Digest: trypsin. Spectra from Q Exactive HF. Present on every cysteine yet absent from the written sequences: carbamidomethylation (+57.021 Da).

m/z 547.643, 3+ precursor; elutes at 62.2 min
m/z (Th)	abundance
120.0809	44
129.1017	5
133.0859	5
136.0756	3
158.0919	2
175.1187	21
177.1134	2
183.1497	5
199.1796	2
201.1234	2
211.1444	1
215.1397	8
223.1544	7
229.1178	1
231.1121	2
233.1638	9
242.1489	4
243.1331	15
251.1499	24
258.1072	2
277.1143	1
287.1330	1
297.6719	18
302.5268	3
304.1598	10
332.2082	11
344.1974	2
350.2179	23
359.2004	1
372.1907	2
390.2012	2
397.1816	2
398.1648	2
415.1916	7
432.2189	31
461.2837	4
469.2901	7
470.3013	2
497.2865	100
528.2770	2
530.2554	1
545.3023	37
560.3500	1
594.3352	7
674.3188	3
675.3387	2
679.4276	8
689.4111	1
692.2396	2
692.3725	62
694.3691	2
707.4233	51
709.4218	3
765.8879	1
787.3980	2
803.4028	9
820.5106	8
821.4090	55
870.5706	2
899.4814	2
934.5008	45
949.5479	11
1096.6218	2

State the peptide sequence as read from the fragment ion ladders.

A precursor at m/z 547.643 with charge 3+ means a neutral mass of 1639.907 Da.

y series, read from the C-terminus, starting from water plus a proton (19.018):
y1 175.1187: +156.1009 = R
y2 304.1598: +129.0411 = E
y3 432.2189: +128.0591 = Q
y4 545.3023: +113.0834 = L/I
y5 692.3725: +147.0702 = F
y6 821.4090: +129.0365 = E
y7 934.5008: +113.0918 = L/I
Beyond the last y ion, up to the whole peptide (MH+): 706.41 = a gap (residues unknown)

The b series goes from the N-terminus, and its starting value is a proton (1.007):
b2 251.1499: +250.1426 = a gap, perhaps H + L/I
b3 350.2179: +99.0680 = V
b4 497.2865: +147.0686 = F
b5 594.3352: +97.0487 = P
b6 707.4233: +113.0881 = L/I
b7 820.5106: +113.0873 = L/I
b8 949.5479: +129.0373 = E
b9 1096.6218: +147.0739 = F

Putting the steps together: <250.1426>VFPLLEFLQER. This is not a full sequence. Any L could be I.

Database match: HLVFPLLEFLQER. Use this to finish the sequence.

250.1426 Da is HL, whose residues add up to 250.143.
Peptide mass: 1639.909 Da (calculated).

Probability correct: 0.99
Annotation:
- imm. F, 120.0809
- y1-NH3, 158.0919
- y1, 175.1187
- internal PL-CO, 183.1497
- internal PL, 211.1444
- internal LE-CO, 215.1397
- a2, 223.1544
- internal LQ, 242.1489
- internal LE, 243.1331
- b2, 251.1499
- internal QE, 258.1072
- y2-NH3, 287.1330
- b5++, 297.6719
- y2, 304.1598
- b3-H2O, 332.2082
- internal VFP, 344.1974
- b3, 350.2179
- internal LEF-H2O, 372.1907
- internal LEF, 390.2012
- y3-NH3, 415.1916
- y3, 432.2189
- a4, 469.2901
- b4, 497.2865
- y4-NH3, 528.2770
- y4, 545.3023
- b5, 594.3352
- y5-NH3, 675.3387
- a6, 679.4276
- b6-H2O, 689.4111
- y5, 692.3725
- b6, 707.4233
- y6-H2O, 803.4028
- b7, 820.5106
- y6, 821.4090
- y7, 934.5008
- b8, 949.5479
- b9, 1096.6218